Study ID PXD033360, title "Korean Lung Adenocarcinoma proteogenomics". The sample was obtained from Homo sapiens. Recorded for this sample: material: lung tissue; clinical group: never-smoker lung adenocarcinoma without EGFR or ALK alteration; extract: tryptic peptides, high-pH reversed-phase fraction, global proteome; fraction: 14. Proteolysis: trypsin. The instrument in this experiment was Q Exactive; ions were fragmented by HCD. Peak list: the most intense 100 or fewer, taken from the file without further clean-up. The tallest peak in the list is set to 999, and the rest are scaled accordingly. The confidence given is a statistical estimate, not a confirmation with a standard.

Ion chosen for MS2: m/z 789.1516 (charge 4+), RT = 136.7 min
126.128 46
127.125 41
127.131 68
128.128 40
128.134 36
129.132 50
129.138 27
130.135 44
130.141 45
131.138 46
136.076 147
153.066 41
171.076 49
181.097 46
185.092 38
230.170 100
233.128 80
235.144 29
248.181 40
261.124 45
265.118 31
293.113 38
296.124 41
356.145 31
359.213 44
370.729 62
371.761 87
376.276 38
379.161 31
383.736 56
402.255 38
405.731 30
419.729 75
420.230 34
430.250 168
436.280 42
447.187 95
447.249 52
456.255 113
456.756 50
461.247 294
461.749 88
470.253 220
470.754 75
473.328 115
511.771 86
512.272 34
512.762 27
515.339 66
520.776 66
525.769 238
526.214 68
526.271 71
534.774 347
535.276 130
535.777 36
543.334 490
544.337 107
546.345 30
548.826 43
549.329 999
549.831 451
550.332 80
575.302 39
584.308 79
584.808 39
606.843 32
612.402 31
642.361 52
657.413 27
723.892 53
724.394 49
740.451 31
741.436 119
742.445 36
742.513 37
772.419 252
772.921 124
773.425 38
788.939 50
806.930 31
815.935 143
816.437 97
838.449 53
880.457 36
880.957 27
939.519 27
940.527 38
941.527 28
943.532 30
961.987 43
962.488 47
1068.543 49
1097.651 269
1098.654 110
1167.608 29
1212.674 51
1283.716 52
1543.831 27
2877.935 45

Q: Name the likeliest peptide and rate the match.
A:
  (+229.16)-EALPM(+15.99)DTEVYESPYADPEEIRPK(+229.16)	high

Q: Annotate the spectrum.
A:
| m/z | ion |
|---|---|
| 126.128 | tag reporter |
| 127.125 | tag reporter |
| 127.131 | tag reporter |
| 128.128 | tag reporter |
| 128.134 | tag reporter |
| 129.132 | tag reporter |
| 129.138 | tag reporter |
| 130.135 | tag reporter |
| 130.141 | tag reporter |
| 131.138 | tag reporter |
| 136.076 | imm(Y) |
| 185.092 | SP internal |
| 230.170 | whole tag |
| 233.128 | PY-CO internal |
| 261.124 | PY internal |
| 265.118 | YE-CO internal |
| 293.113 | YE internal |
| 356.145 | PEE internal |
| 359.213 | b1 |
| 371.761 | y4(2+) |
| 376.276 | y1 |
| 402.255 | a2 |
| 430.250 | b2 |
| 436.280 | y5(2+) |
| 447.187 | PYAD internal |
| 473.328 | y2 |
| 515.339 | a3 |
| 543.334 | b3 |
| 544.337 | b3+i |
| 549.329 | y7(2+) |
| 549.831 | y7(2+)+i |
| 550.332 | y7(2+)+2i |
| 606.843 | y8(2+) |
| 612.402 | y3-NH3 |
| 642.361 | y9(2+) |
| 723.892 | y10(2+) |
| 724.394 | y10(2+)+i |
| 742.513 | y4 |
| 772.419 | y11(2+) |
| 772.921 | y11(2+)+i |
| 773.425 | y11(2+)+2i |
| 806.930 | y12-H2O(2+) |
| 815.935 | y12(2+) |
| 816.437 | y12(2+)+i |
| 838.449 | b6-CH4SO |
| 880.457 | y13(2+) |
| 880.957 | y13(2+)+i |
| 961.987 | y14(2+) |
| 962.488 | y14(2+)+i |
| 1068.543 | b8-CH4SO |
| 1097.651 | y7 |
| 1098.654 | y7+i |
| 1167.608 | b9-CH4SO |
| 1212.674 | y8 |
| 1283.716 | y9 |
| 1543.831 | y11 |

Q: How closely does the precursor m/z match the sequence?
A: The computed m/z is 789.1480; the error is therefore +4.5 ppm.

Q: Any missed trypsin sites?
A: It has none.

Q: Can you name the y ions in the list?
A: y1, y2, y4, y5, y7, y8, y9, y10, y11, y12, y13 and y14.